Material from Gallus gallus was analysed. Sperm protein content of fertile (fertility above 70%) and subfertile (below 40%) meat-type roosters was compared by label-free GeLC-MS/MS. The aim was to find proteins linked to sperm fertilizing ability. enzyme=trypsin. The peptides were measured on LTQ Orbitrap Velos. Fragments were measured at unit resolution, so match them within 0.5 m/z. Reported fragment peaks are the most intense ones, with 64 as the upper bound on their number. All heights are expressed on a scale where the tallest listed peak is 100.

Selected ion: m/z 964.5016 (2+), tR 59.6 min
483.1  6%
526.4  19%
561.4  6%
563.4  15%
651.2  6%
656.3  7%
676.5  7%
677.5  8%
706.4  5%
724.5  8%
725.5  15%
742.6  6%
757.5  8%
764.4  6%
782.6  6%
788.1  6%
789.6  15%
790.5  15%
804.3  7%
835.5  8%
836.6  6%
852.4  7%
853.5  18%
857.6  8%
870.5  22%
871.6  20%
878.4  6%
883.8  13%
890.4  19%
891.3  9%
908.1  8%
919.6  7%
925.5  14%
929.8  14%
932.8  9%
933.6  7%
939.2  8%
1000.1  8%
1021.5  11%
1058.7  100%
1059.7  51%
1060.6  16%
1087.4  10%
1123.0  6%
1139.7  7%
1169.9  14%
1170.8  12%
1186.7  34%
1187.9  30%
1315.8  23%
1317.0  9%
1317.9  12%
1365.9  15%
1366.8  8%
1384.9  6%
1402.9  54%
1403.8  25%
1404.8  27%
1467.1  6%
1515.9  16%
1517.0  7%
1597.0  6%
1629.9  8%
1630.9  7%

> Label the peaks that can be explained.
- 563.4: y5
- 676.5: y6
- 789.6: y7
- 1058.7: y10
- 1186.7: y11
- 1315.8: y12
- 1402.9: y13
- 1515.9: y14
- 1629.9: y15
- 526.4: b5
- 742.6: b7
- 870.5: b8
- 1139.7: b11
- 1365.9: b13
- 1384.9: y13-H2O
- 724.5: b7-H2O
- 725.5: b7-NH3
- 852.4: b8-H2O
- 853.5: b8-NH3
- 1059.7: y10 isotope
- 1187.9: y11 isotope
- 1317.0: y12 isotope
- 1366.8: b13 isotope
- 1403.8: y13 isotope
- 1517.0: y14 isotope
- 1630.9: y15 isotope

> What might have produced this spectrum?
AQVNISEQPATLLTEEGK [0.99]

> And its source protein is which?
Tyrosine-protein phosphatase domain-containing protein (A0A8V1AJI2), residues 203 to 220.

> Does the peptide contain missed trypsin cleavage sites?
Zero missed sites.

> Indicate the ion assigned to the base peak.
The peak at m/z 1058.7 is y10: the last 10 residues (PATLLTEEGK), charge 1+.